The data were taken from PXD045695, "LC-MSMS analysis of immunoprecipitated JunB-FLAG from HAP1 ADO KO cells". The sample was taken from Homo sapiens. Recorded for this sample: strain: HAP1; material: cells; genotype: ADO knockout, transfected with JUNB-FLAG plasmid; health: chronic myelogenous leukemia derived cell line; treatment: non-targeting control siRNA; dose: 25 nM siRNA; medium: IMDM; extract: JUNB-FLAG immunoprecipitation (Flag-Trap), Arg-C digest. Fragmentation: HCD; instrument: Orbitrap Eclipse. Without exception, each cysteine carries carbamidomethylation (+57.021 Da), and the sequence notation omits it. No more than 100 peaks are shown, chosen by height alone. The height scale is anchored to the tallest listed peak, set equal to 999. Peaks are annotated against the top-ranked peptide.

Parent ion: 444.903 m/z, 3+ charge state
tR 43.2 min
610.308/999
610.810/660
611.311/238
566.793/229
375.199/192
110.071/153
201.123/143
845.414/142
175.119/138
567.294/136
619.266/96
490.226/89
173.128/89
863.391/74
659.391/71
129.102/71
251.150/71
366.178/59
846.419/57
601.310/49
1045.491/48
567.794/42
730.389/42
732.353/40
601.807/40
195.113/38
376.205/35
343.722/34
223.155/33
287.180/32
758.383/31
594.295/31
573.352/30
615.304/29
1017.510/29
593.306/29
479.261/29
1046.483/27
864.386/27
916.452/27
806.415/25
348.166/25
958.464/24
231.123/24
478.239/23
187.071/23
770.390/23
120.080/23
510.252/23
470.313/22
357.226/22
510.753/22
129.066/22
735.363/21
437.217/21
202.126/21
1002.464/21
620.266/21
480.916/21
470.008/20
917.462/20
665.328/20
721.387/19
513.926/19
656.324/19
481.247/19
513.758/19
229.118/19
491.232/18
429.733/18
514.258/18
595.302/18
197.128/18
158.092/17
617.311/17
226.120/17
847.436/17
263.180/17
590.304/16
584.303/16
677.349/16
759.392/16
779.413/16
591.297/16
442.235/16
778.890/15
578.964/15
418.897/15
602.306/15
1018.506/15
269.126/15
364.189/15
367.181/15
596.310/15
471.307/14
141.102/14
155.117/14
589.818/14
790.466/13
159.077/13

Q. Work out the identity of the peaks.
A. y1-NH3+ at 158.092, int(DA-CO) at 159.077, a2+ at 173.128, y1+ at 175.119, int(DA) at 187.071, b2+ at 201.123, b2+ isotope at 202.126, int(SLR) at 357.226, y3+ at 375.199, y3+ isotope at 376.205, b4+ at 470.313, y4+ at 490.226, y4+ isotope at 491.232, y8++ at 510.252, y8++ isotope at 510.753, y9++ at 566.793, y9++ isotope at 567.294, y9++ 2nd isotope at 567.794, y10-H2O++ at 601.310, y10-H2O++ isotope at 601.807, y10-H2O++ 2nd isotope at 602.306, y10++ at 610.308, y10++ isotope at 610.810, y10++ 2nd isotope at 611.311, y5+ at 619.266, y5+ isotope at 620.266, y6+ at 732.353, y7+ at 863.391, y8-NH3+ at 1002.464

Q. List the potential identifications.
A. ISLRMIEDAER
Match confidence: almost certain
Alternatives: none in contention